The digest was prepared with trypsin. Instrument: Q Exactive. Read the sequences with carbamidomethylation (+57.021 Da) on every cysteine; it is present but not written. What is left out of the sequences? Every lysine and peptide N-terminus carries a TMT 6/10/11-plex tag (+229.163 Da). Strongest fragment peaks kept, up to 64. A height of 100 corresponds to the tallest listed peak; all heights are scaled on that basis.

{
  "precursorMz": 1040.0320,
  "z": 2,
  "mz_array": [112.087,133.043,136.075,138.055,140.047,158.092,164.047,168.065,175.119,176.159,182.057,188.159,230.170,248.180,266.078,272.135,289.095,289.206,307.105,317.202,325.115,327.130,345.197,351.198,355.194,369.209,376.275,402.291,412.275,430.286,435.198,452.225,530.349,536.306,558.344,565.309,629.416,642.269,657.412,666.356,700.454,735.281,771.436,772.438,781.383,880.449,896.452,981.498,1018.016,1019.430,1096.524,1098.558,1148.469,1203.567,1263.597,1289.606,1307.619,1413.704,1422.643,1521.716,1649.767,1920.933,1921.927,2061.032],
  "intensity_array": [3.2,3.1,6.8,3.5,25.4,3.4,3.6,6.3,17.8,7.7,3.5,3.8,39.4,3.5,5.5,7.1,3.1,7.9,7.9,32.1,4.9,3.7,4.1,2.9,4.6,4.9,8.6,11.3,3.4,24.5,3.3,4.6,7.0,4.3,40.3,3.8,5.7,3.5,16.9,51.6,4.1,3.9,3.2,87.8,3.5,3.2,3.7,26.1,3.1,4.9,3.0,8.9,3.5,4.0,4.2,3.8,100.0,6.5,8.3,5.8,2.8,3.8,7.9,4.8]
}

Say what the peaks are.
112.09 R-NH3 immonium
136.08 Y immonium
158.09 y1-NH3
175.12 y1
230.17 whole tag
272.14 y2-NH3
289.21 a1
317.20 b1
327.13 internal-DPN
402.29 a2
412.28 b2-H2O
430.29 b2
435.20 y3-NH3
452.23 y3
530.35 a3
558.34 b3
565.31 y4
629.42 a4
642.27 internal-PNDTVD
657.41 b4
666.36 y5
772.44 b5
781.38 y6
880.45 y7
981.50 y8
1096.52 y9
1098.56 b8
1289.61 y11-H2O
1307.62 y11
1413.70 b11
1422.64 y12
1521.72 y13
1649.77 y14

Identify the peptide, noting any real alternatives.
* SIQVDPNDTVDTLYNR (99%)

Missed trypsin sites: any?
Missed sites: 0.